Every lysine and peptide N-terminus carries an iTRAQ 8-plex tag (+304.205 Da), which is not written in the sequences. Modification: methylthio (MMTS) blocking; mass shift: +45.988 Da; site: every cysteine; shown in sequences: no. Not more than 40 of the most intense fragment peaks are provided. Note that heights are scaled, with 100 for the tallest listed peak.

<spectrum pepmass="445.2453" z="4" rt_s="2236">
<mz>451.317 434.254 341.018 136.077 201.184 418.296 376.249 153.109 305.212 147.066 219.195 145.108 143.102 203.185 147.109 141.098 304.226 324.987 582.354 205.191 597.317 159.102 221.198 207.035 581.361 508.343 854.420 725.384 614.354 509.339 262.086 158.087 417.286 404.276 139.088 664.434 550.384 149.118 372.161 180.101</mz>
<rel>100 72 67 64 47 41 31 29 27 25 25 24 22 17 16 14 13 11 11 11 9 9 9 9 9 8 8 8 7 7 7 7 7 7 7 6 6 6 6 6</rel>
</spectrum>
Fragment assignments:
mz,ion
451.32,y1
434.25,b1
136.08,Imm-Y
305.21,cleaved tag
597.32,b2
854.42,b4
725.38,b3
664.43,y3
550.38,y2
First choice: EYQELM[+15.9949]NVK 99%
Intensity explained: 37%
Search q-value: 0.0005
Observed mass: 1776.952 Da

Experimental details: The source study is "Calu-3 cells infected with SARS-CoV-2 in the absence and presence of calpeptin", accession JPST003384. The sample was sourced from Homo sapiens. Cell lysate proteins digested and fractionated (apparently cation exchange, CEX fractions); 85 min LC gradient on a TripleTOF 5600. Conditions of this sample: strain: Calu-3; material: cells. Proteins were digested with trypsin. The instrument used was TripleTOF 5600.